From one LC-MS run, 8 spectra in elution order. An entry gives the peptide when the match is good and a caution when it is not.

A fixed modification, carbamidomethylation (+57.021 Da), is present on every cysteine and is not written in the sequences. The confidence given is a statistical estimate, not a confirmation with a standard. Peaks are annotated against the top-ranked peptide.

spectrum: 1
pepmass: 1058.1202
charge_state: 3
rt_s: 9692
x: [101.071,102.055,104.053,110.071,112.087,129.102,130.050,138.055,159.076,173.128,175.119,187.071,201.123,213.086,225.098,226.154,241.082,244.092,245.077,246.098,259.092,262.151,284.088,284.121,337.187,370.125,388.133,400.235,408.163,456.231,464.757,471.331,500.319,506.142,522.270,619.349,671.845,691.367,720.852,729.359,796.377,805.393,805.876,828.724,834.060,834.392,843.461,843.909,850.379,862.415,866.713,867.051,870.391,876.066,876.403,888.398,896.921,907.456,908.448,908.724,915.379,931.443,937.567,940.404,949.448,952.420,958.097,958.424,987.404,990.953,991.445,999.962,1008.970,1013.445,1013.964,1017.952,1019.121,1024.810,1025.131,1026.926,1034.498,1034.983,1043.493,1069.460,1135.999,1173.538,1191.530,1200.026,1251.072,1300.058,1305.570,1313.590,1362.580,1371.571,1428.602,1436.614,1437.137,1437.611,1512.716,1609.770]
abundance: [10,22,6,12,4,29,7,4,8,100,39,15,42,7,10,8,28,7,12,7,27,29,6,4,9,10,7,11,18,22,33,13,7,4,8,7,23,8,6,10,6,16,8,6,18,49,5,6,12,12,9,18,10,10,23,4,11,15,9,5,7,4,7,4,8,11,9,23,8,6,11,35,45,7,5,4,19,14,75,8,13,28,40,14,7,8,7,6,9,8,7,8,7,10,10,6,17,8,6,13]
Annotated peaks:
173.128 → a2
201.123 → b2
1043.493 → y18++
175.119 → y1
464.757 → y7++
1034.983 → y18-NH3++
671.845 → y11++
102.055 → immonium E
400.235 → y6++
101.071 → immonium Q
1371.571 → b26-H3PO4++
522.270 → y8++
1313.590 → y24-H3PO4++
987.404 → b10-H3PO4
1305.570 → y22++
1362.580 → y24++
843.909 → y14++
104.053 → immonium M
1200.026 → y21-H3PO4++
1436.614 → y26-H3PO4++
112.087 → immonium R-NH3
Best match: TVMDGGLES(ph)DGPNMTENGLEDESRPQRR selected as M+2 0.90
Formula: C122H201N40O53PS2; Order not fixed by the main ion series: T1-V2, M3-D4, L7-D10, G11-M14, T15-N17, G18-E20, S23-R27

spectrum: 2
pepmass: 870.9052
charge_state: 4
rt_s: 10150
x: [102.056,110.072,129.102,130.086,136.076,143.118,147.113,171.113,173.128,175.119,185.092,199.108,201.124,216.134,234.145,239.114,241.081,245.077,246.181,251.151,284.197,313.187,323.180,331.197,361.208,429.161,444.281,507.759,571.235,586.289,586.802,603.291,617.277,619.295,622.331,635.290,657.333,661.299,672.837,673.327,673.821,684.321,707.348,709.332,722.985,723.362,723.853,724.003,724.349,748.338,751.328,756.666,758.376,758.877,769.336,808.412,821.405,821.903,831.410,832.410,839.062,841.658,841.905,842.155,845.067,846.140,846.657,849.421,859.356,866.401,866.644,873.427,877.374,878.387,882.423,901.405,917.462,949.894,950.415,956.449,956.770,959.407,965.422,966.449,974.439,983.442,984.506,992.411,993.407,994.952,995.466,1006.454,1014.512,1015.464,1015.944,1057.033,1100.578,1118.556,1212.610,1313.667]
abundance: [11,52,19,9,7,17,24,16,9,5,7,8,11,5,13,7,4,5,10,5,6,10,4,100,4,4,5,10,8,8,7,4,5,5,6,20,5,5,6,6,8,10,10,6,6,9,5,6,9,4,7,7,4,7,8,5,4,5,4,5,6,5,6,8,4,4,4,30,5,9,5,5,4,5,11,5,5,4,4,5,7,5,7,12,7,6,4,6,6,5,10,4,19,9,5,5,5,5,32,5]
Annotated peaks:
331.197 → y3
110.072 → immonium H
1212.610 → y12
849.421 → b9-H3PO4
147.113 → y1
635.290 → b12-H3PO4++
1014.512 → y10
129.102 → y1-H2O
143.118 → a2
171.113 → b2
234.145 → y2
966.449 → b18-H3PO4++
102.056 → immonium E
201.124 → int LS
507.759 → y10++
313.187 → y3-H2O
130.086 → y1-NH3
173.128 → int LS-CO
866.401 → parent-NH3++++
199.108 → int TP
571.235 → int PSEDAA
136.076 → immonium Y
185.092 → int PS
756.666 → b20+++
965.422 → b26+++
239.114 → int HT
622.331 → b6
722.985 → b19+++
284.197 → b3
1057.033 → y20++
1313.667 → y13
657.333 → y13++
444.281 → y4
917.462 → y9
216.134 → y2-H2O
245.077 → int ED
251.151 → int LH
949.894 → b17-H2O++
429.161 → int PSED
845.067 → y23+++
877.374 → b16++
Best match: GLLSNHTGS(ph)PRS(ph)PSTTYLHTPTPSEDAAIPSK selected as M+1 0.85; alternatively GLLSNHT(ph)GSPRS(ph)PSTTYLHTPTPSEDAAIPSK selected as M+1 0.05
Localization is not certain.
Formula: C143H229N41O56P2; Order not fixed by the main ion series: G1-L2, S4-H6, T7-S9, P10-S12, P13-T16, Y17-H19, P21-T22, S24-D26

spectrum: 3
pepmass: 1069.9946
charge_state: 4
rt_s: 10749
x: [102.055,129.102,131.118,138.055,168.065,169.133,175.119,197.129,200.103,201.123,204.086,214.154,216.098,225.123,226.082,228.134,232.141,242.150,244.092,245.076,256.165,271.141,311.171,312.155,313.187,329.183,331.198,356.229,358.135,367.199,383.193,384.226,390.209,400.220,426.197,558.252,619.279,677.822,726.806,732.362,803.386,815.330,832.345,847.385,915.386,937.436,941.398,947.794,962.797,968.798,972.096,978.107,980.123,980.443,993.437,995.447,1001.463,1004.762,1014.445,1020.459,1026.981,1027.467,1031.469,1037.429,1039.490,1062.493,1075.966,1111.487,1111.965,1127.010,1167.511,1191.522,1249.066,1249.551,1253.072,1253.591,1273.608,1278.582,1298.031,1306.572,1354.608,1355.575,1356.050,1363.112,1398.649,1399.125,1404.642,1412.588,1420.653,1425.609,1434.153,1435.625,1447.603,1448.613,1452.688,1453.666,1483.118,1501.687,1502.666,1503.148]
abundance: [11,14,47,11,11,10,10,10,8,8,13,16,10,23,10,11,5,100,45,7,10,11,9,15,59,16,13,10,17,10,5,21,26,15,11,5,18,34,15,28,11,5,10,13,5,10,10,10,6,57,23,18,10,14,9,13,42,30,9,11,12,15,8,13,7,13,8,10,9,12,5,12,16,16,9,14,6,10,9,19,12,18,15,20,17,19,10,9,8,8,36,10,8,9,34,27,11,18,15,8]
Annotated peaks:
313.187 → y3-H2O
244.092 → b2
1001.463 → y26+++
1452.688 → y26-H3PO4++
1501.687 → y26++
358.135 → b3
329.183 → y6-H3PO4++
400.220 → y4-H3PO4
312.155 → int PVD
129.102 → y1-H2O
331.198 → y3
426.197 → int NPVD
102.055 → immonium E
832.345 → b7
941.398 → y8
1404.642 → y24++
226.082 → b2-H2O
216.098 → a2
311.171 → int NPV
1014.445 → b9-H2O
1273.608 → b11
383.193 → int PPST
815.330 → b7-NH3
915.386 → b8-H2O
Best match: NENPVDYTVQIPPSTTYAITPM(ox)KRPMEEDGEEKS(ph)PSK selected as M+2 0.45; alternatively NENPVDYTVQIPPSTTYAITPMKRPM(ox)EEDGEEKS(ph)PSK selected as M+2 0.35; alternatively NENPVDYTVQIPPSTTYAITPM(ox)KRPMEEDGEEKSPS(ph)K selected as M+2 0.05
Localization is not certain.

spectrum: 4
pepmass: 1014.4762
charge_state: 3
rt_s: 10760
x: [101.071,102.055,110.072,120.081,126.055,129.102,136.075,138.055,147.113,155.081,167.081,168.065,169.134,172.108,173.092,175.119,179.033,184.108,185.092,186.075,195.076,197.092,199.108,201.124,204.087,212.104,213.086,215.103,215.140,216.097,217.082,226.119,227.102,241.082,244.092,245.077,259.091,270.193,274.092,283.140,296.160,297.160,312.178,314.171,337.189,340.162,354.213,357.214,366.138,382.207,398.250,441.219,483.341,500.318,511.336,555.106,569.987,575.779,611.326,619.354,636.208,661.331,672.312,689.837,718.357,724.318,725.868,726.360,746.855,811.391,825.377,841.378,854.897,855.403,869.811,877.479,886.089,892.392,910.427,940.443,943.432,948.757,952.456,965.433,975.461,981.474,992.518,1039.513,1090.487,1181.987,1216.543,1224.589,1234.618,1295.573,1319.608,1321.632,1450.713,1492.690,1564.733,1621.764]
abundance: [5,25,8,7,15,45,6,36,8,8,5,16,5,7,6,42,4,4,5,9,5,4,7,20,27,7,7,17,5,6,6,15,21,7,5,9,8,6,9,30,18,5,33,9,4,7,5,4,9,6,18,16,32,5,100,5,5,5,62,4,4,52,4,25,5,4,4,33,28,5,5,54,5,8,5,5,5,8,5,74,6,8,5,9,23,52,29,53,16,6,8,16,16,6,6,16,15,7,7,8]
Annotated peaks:
511.336 → b4
940.443 → y8
611.326 → y5
841.378 → y7
1039.513 → y9
661.331 → y12++
981.474 → parent-H3PO4+++
175.119 → y1
726.360 → y6
312.178 → y2
483.341 → a4
283.140 → int PGQ
992.518 → b9-H3PO4
746.855 → y15++
102.055 → immonium E
689.837 → y13++
975.461 → b8
398.250 → b3
215.103 → int VD
1321.632 → y12
441.219 → y3
1224.589 → y11
1234.618 → b11-H3PO4
1090.487 → b9
1450.713 → b13-H3PO4
245.077 → int ED
314.171 → int VVD
155.081 → int GP
1621.764 → b16-H3PO4
110.072 → immonium H
855.403 → y17++ M+1
1216.543 → y24-H3PO4++
340.162 → int GPGQ
212.104 → int GGP
1492.690 → y15
1564.733 → b15-H3PO4
270.193 → b2
217.082 → int TD
382.207 → int PGQV
297.160 → y5-H2O++
910.427 → y18-H2O++
854.897 → y17++
877.479 → b8-H3PO4
718.357 → y14++
952.456 → b19-H3PO4++
575.779 → y10-NH3++
811.391 → b16-H3PO4++
101.071 → immonium Q
725.868 → b13-H3PO4++
Best match: LRQIPS(ph)AEDLETDGGGPGQVVDDGLEHR selected as M+1 0.99
Formula: C123H199N38O50P; Order not fixed by the main ion series: L1-R2, P5-E8, L10-E11, T12-D13, G18-Q19, G24-L25

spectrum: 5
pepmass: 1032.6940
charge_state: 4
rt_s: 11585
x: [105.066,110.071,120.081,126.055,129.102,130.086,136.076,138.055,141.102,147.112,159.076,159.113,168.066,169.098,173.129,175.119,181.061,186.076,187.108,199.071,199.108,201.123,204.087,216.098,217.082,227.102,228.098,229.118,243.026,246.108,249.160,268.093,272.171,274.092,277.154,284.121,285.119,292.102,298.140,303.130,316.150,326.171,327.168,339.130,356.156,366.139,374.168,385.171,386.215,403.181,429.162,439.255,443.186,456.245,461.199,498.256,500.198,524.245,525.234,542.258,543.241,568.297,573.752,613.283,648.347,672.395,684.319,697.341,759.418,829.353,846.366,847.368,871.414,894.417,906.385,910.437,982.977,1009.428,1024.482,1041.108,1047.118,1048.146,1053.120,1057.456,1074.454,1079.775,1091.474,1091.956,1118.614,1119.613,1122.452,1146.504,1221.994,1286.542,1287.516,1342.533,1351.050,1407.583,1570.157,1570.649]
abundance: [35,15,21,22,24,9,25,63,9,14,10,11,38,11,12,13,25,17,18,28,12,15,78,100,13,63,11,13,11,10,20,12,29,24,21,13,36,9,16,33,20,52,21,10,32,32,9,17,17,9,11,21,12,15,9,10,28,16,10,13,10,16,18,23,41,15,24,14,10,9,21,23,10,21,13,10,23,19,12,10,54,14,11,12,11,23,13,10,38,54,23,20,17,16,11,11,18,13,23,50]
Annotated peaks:
216.098 → b2
326.171 → int PEV
1570.649 → y13
648.347 → y5
285.119 → b3-H2O
303.130 → b3
356.156 → b4-H2O
272.171 → y2
199.071 → b2-NH3
136.076 → immonium Y
1570.157 → y28-H3PO4++
1079.775 → y28+++
894.417 → y7
439.255 → int IPEV
316.150 → int SVE
1146.504 → y9
573.752 → y9++
1351.050 → y24-H3PO4++
1221.994 → y22-H3PO4++
386.215 → y3
298.140 → int SVE-H2O
568.297 → int PEVLE
1286.542 → y23-H3PO4++
110.071 → immonium H
697.341 → int PEVLEE
1091.474 → y20-H3PO4++
1407.583 → y25-H3PO4++
542.258 → b6-H2O
175.119 → y1
906.385 → y16-H3PO4++
443.186 → b5-H2O
228.098 → int SAS-H2O
871.414 → b9-H2O
543.241 → b6-NH3
246.108 → int SAS
461.199 → b5
374.168 → b4
403.181 → int SVES
Best match: SQSASVESIPEVLEECTSPADHSDS(ph)ASVHDMDYVNPR selected as M+2 0.35; alternatively SQSASVESIPEVLEECTSPADHS(ph)DSASVHDMDYVNPR selected as M+2 0.35; alternatively SQSASVESIPEVLEECTSPADHSDSAS(ph)VHDMDYVNPR selected as M+2 0.15; alternatively SQSASVESIPEVLEECTS(ph)PADHSDSASVHDMDYVNPR selected as M+2 0.10
Localization is not certain.

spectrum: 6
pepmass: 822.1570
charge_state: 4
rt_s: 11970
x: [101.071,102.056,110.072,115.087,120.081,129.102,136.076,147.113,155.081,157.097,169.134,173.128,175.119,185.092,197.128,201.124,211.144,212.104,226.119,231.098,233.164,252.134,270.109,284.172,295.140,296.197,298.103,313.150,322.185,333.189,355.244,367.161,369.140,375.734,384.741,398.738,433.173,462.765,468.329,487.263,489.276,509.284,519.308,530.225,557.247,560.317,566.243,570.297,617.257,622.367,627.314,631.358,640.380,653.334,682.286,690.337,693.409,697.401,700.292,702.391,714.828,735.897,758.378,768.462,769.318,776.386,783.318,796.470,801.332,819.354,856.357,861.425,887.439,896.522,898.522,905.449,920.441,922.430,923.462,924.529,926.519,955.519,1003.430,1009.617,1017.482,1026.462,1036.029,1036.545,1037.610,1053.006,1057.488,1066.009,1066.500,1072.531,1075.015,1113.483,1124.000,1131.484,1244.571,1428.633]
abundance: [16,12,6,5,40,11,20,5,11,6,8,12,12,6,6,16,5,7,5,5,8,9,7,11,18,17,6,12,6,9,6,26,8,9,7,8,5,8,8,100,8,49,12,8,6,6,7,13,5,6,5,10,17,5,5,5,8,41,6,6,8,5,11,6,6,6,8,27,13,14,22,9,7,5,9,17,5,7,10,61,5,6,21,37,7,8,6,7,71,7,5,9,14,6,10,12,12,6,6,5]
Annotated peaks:
487.263 → y5
1037.610 → b10
924.529 → b9
697.401 → b7
120.081 → b2-NH3++
1009.617 → a10
796.470 → b8
367.161 → int PPGD
856.357 → y8
1003.430 → y9
136.076 → immonium Y
640.380 → b6
905.449 → y9-H3PO4
101.071 → immonium Q
570.297 → y6-H3PO4
175.119 → y1
1124.000 → y22++
519.308 → b10++
313.150 → int TPGG
758.378 → y8-H3PO4
155.081 → int PG
129.102 → int GV-CO
1075.015 → y22-H3PO4++
333.189 → y3
252.134 → int PPG
462.765 → b9++
468.329 → b4
398.738 → b8++
530.225 → int PPGDY
714.828 → y14++
212.104 → int PGG
270.109 → int PGD
702.391 → b14++
769.318 → y7
1244.571 → y24++
157.097 → int GV
355.244 → b3
622.367 → b6-H2O
617.257 → int PPGDYS
433.173 → int PGDY
211.144 → int LP
1428.633 → y14
Best match: RVVLGDGVQLPPGDYSTTPGGTLFSTT(ph)PGGTR selected as M+2 0.95
Formula: C140H224N39O50P; Order not fixed by the main ion series: R1-V3, G5-D6, P11-D14, Y15-T18, P19-L23, T26-T27, P28-G29, G30-T31

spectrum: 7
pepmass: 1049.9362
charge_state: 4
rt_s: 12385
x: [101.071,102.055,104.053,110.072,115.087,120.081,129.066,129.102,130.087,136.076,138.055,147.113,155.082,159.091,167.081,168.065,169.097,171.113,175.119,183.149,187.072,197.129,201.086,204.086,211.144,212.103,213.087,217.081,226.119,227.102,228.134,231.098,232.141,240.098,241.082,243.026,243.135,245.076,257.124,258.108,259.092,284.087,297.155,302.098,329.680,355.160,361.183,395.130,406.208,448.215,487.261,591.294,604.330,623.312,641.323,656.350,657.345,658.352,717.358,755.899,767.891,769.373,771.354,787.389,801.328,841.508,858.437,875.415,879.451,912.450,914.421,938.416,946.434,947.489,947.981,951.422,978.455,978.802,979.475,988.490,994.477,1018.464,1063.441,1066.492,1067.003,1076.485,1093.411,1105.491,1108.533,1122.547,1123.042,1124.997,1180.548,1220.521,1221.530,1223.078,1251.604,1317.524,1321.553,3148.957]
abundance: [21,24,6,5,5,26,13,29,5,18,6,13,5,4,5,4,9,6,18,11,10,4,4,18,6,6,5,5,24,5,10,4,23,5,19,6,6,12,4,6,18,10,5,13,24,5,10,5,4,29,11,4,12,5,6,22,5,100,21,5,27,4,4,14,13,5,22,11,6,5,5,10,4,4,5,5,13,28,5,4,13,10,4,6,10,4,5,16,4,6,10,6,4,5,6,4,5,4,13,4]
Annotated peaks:
658.352 → y6
448.215 → y4
329.680 → y6++
102.055 → immonium E
232.141 → y2
858.437 → y8
101.071 → immonium Q
175.119 → y1
1105.491 → y10
787.389 → y7
302.098 → int EDG
361.183 → y3
938.416 → b9-H3PO4
1018.464 → y9
228.134 → b2
284.087 → int EDG-H2O
641.323 → y6-NH3
1221.530 → y11 M+1
258.108 → int EAG
1093.411 → b10
1220.521 → y11
297.155 → b3-H3PO4
395.130 → b3
240.098 → int EAG-H2O
1108.533 → b11-H3PO4
1317.524 → b12-H2O
Best match: NLS(ph)PSQEEAGLEDGVS(ph)GEISDTELEQTDSCAEPLSEGR selected as M+1 0.40; alternatively NLS(ph)PSQEEAGLEDGVSGEIS(ph)DTELEQTDSCAEPLSEGR selected as M+1 0.30; alternatively NLS(ph)PSQEEAGLEDGVSGEISDT(ph)ELEQTDSCAEPLSEGR selected as M+1 0.10
Localization is not certain.

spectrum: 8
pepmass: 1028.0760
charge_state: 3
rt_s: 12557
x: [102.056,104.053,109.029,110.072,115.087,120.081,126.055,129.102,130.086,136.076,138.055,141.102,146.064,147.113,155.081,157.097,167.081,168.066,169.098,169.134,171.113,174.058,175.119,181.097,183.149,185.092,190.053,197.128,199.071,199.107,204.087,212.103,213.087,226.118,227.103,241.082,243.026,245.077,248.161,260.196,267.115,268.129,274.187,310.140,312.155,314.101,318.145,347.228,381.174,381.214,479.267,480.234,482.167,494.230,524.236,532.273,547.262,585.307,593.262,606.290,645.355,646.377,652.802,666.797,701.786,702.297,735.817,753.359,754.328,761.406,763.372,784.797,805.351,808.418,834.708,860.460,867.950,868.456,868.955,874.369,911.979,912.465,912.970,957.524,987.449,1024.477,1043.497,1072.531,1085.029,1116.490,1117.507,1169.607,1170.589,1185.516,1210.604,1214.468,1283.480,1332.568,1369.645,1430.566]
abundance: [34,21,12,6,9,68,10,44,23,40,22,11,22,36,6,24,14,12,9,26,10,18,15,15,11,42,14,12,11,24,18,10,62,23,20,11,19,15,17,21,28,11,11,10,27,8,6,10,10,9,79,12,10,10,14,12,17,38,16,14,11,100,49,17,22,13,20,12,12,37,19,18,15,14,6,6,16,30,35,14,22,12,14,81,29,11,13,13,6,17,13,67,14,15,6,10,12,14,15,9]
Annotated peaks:
646.377 → y6
957.524 → y9
479.267 → y9++
120.081 → immonium F
1169.607 → y11
129.102 → y1-H2O
585.307 → y11++
761.406 → y7
147.113 → y1
102.056 → immonium E
987.449 → b8-H3PO4
312.155 → int DPV
130.086 → y1-NH3
104.053 → immonium M
1116.490 → b9-H3PO4
248.161 → y2
547.262 → b4
805.351 → b6
524.236 → int PDPVD
874.369 → b7-H3PO4
1283.480 → b10-H3PO4
310.140 → int PDP
494.230 → b8-H3PO4++
347.228 → y3
1214.468 → b9
1430.566 → b11-H3PO4
860.460 → y8
Best match: RQFDEES(ph)LES(ph)FS(ph)SMPDPVDPTTVTK 0.45; alternatively RQFDEES(ph)LES(ph)FSS(ph)MPDPVDPTTVTK 0.45; alternatively RQFDEES(ph)LESFS(ph)S(ph)MPDPVDPTTVTK 0.05
Localization is not certain.

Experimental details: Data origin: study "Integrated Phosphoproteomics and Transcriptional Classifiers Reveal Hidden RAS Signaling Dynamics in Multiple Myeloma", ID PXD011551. The biological material was derived from Homo sapiens. Phosphoproteomics of human multiple myeloma cell lines to study RAS-related signaling. Here two lines, MM.1S and AMO-1, are profiled in three biological replicates each, label-free. Sample conditions: health: multiple myeloma; strain: AMO-1; extract: phosphopeptide enrichment (Fe3+-IMAC). Digestion enzyme: trypsin. Instrument: Q Exactive Plus (fragmentation by HCD).